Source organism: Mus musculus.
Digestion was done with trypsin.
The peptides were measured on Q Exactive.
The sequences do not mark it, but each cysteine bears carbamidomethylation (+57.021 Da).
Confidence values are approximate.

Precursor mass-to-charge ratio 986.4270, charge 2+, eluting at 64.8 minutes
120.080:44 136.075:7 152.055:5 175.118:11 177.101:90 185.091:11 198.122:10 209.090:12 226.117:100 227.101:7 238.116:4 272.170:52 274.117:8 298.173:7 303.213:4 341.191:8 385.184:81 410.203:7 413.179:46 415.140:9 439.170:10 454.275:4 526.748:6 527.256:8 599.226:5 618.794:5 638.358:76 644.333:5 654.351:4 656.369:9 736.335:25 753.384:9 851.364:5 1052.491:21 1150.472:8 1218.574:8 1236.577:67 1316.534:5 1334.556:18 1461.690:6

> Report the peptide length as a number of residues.
18 amino acid residues.

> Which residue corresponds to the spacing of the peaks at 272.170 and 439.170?
The distance between the peaks is 167.000, which fits the residue mass of serine (S) with phosphorylation, 166.998.

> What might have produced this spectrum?
[-17.0265]-QPGFPQPSPSDDPSLS[+79.9663]PR (0.99)

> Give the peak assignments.
120.080 Imm-F, 175.118 y1, 185.091 int(PS), 198.122 int(PQ-CO), 209.090 b2, 226.117 int(PQ), 238.116 a3, 272.170 y2, 298.173 int(PSL), 341.191 y3-H3PO4, 385.184 a4, 410.203 int(PQPS), 413.179 b4, 439.170 y3, 454.275 y4-H3PO4, 526.748 y10-H3PO4++, 527.256 int(PGFPQ), 599.226 int(PSPSDD), 618.794 y12-H3PO4++, 638.358 y6-H3PO4, 736.335 y6, 753.384 y7-H3PO4, 851.364 y7, 1052.491 y10-H3PO4, 1150.472 y10, 1236.577 y12-H3PO4, 1316.534 b13-NH3, 1334.556 y12, 1461.690 y14-H3PO4

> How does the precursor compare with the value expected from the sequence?
Referenced to the computed m/z of 986.4278, the error is -0.9 ppm.

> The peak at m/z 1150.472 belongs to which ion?
m/z 1150.472 = y10; the last 10 residues (PSDDPSLSPR), charge 1+.

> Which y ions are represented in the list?
y1, y2, y3, y6, y7, y10 and y12.